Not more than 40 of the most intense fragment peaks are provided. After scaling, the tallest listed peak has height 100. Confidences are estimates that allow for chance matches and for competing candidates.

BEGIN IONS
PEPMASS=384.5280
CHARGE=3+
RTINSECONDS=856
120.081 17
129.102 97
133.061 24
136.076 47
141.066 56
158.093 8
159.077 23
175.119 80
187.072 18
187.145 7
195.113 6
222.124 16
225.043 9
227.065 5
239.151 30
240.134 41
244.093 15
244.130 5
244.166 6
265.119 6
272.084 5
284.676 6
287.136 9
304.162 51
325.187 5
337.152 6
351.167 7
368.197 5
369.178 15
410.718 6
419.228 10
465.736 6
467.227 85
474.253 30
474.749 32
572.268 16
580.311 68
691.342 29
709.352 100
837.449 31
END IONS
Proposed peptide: ADQKELYER
Reliability: very strong
Lower-ranked matches: none
Modifications: none; Formula: C49H78N14O18; Calculated mass: 1150.5619 Da; Explained intensity: 60%; Protein: Probable mannosyl-oligosaccharide alpha-1,2-mannosidase 1B (mns1B, Q4WRZ5); Residues: 378-386; Specificity: one end was not made by the enzyme; Residues the ladder does not order: A1-D2
Fragment ions: y5 (709.352), y3 (467.227), y1 (175.119), y4 (580.311), y2 (304.162), immonium Y (136.076), y6 (837.449), y7-H2O^2 (474.253), y5-H2O (691.342), a2 (159.077), b2 (187.072), b5 (572.268), DQ internal (244.093), y6^2 (419.228), a3 (287.136), y1-NH3 (158.093), y6-NH3^2 (410.718)

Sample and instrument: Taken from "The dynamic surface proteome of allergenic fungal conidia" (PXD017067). Live conidia washed in ammonium bicarbonate, shaved with trypsin for 5 min, filtered and dried; secreted proteins purified by C4 SPE and digested. Nano-RSLC C18 reversed-phase, Q Exactive Plus/HF, positive mode, Top10 DDA with HCD. Sample conditions: material: resting conidia. enzyme=trypsin.